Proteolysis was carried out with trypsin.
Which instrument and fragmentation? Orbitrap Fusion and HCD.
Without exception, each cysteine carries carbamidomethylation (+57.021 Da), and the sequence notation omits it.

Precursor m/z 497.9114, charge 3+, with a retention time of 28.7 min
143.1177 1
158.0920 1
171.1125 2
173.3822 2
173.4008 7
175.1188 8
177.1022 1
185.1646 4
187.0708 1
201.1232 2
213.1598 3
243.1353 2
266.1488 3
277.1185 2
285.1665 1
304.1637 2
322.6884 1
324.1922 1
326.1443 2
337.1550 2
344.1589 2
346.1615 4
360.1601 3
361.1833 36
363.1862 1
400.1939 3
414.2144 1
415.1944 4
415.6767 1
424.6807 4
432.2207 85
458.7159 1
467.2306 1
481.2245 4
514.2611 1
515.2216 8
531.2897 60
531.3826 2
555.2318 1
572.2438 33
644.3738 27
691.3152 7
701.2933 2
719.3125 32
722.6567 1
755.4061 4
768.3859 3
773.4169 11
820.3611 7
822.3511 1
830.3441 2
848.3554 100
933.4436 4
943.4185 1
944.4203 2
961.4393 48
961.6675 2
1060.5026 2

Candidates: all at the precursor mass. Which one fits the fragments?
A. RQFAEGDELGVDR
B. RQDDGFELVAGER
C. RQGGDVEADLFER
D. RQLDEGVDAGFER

Option B.

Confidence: 99%
Assigned peaks: 175.1188 = y1 +R, 304.1637 = y2 +E, 361.1833 = y3 +G, 432.2207 = y4 +A, 531.2897 = y5 +V, 266.1488 = y5++, 644.3738 = y6 +L, 322.6884 = y6++, 773.4169 = y7 +E, 285.1665 = b2 +RQ, 400.1939 = b3 +D, 515.2216 = b4 +D, 572.2438 = b5 +G, 719.3125 = b6 +F, 360.1601 = b6++, 848.3554 = b7 +E, 424.6807 = b7++, 961.4393 = b8 +L, 481.2245 = b8++, 1060.5026 = b9 +V, 158.0920 = y1-NH3, 344.1589 = y3-NH3, 414.2144 = y4-H2O, 415.1944 = y4-NH3, 514.2611 = y5-NH3, 755.4061 = y7-H2O, 830.3441 = b7-H2O, 415.6767 = b7-H2O++, 944.4203 = b8-NH3, 691.3152 = a6, 820.3611 = a7, 933.4436 = a8, 143.1177 = internal VA-CO, 171.1125 = internal VA, 185.1646 = internal LV-CO, 187.0708 = internal GE, 213.1598 = internal LV, 243.1353 = internal EL, 277.1185 = internal FE